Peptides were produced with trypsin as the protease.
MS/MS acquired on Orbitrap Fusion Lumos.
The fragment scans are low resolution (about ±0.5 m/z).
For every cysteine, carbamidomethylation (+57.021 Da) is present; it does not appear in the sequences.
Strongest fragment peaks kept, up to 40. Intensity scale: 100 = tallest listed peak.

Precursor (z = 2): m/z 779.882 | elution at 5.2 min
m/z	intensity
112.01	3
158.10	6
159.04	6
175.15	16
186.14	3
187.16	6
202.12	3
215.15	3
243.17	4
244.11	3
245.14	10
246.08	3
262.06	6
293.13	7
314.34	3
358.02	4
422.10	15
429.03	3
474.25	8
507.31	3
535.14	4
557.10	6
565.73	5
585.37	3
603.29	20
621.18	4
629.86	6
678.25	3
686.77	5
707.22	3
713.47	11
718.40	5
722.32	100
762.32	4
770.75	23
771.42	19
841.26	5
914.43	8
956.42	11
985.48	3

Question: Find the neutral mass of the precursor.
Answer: Multiplying (m/z − 1.00728) by 2 gives a neutral mass of 1557.749 Da.

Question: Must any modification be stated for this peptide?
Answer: None.

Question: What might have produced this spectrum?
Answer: DAGGGAGAAGRDELVSR
Confidence: 0.99

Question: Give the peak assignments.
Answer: 158.10 -> y1-NH3 | 159.04 -> a2 | 175.15 -> y1 | 187.16 -> b2 | 245.14 -> y2-NH3 | 262.06 -> y2 | 358.02 -> b5 | 429.03 -> b6 | 474.25 -> y4 | 557.10 -> b8 | 565.73 -> y11²⁺ | 585.37 -> y5-H2O | 603.29 -> y5 | 629.86 -> y13²⁺ | 686.77 -> y15²⁺ | 713.47 -> y16-H2O²⁺ | 718.40 -> y6 | 722.32 -> y16²⁺ | 770.75 -> p-H2O²⁺ | 841.26 -> b11 | 914.43 -> y8-NH3 | 956.42 -> b12 | 985.48 -> y9-NH3

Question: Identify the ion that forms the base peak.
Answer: What appears at m/z 722.32 is y16²⁺, namely the last 16 residues (AGGGAGAAGRDELVSR), charge 2+.

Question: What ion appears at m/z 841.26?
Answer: The peak at m/z 841.26 is b11: the first 11 residues (DAGGGAGAAGR), charge 1+.

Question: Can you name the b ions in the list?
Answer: b2, b5, b6, b8, b11 and b12.

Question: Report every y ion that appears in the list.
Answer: y1, y2, y4, y5, y6, y11, y13, y15 and y16.